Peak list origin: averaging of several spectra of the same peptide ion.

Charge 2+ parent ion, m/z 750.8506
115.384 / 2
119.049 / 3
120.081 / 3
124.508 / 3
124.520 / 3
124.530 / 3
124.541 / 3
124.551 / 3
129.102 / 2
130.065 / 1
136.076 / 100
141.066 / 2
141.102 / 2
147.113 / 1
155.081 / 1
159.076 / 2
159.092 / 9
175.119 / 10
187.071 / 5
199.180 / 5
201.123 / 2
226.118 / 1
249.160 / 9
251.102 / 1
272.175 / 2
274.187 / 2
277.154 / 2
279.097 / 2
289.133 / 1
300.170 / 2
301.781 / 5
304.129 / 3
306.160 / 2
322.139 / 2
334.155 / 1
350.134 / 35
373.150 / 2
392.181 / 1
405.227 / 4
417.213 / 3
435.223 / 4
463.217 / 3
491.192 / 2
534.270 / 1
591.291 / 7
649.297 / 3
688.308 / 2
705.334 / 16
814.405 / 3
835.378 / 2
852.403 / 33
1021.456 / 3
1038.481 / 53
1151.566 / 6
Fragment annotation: 175.119 y1; 274.187 y2; 405.227 y3; 534.270 y4; 591.291 y5; 705.334 y6; 852.403 y7; 1038.481 y8; 1151.566 y9; 187.071 b2; 350.134 b3; 463.217 b4; 649.297 b5; 688.308 y6-NH3; 835.378 y7-NH3; 1021.456 y8-NH3; 159.076 a2; 322.139 a3; 435.223 a4; 249.160 int. YI-CO; 251.102 int. DY-CO; 272.175 int. IW-CO; 277.154 int. YI; 279.097 int. DY; 300.170 int. IW; 306.160 int. WF-CO; 334.155 int. WF; 392.181 int. DYI; 120.081 imm. F; 136.076 imm. Y; 159.092 imm. W
Putative peptide: ADYIWFNGEMVR (prob. 99%)
Molecular formula: C69H97N17O19S | Matched intensity: 85% | Order not shown by the fragments: A1-D2

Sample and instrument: The biological material was derived from Escherichia coli. The data were collected using HCD fragmentation.